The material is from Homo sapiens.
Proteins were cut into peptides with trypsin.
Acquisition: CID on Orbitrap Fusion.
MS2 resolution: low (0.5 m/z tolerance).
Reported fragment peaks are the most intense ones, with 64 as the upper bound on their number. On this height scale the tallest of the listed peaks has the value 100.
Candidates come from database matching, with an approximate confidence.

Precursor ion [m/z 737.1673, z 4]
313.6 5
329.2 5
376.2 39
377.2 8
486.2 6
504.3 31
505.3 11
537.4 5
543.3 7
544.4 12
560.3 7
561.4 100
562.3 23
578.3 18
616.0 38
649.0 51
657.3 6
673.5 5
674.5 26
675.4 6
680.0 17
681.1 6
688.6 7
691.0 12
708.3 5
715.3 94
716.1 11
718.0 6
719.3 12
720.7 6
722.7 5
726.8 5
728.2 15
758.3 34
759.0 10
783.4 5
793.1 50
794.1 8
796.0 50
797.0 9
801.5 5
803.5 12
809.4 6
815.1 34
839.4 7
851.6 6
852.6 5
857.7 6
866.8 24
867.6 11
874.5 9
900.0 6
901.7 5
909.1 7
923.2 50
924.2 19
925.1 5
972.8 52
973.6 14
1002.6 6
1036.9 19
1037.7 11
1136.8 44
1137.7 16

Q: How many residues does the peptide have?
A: Residues: 22.

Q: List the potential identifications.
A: (+229.16)-LREC(+57.02)DGLVDALIFIVQAEIGQK(+229.16)
Match confidence: very strong, 99%

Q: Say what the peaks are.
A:
| m/z | ion |
|---|---|
| 561.4 | y3 |
| 972.8 | b15^2 |
| 923.2 | b14^2 |
| 793.1 | b12^2 |
| 1136.8 | b18^2 |
| 376.2 | y1 |
| 504.3 | y2 |
| 674.5 | y4 |
| 866.8 | b13^2 |
| 562.3 | y3 13C |
| 1036.9 | b16^2 |
| 680.0 | b10^2 |
| 544.4 | y3-17 |
| 803.5 | y5 |
| 505.3 | y2 13C |
| 874.5 | y6 |
| 377.2 | y1 13C |
| 543.3 | y3-18 |
| 675.4 | y4 13C |
| 1002.6 | y7 |
| 537.4 | b7^2 |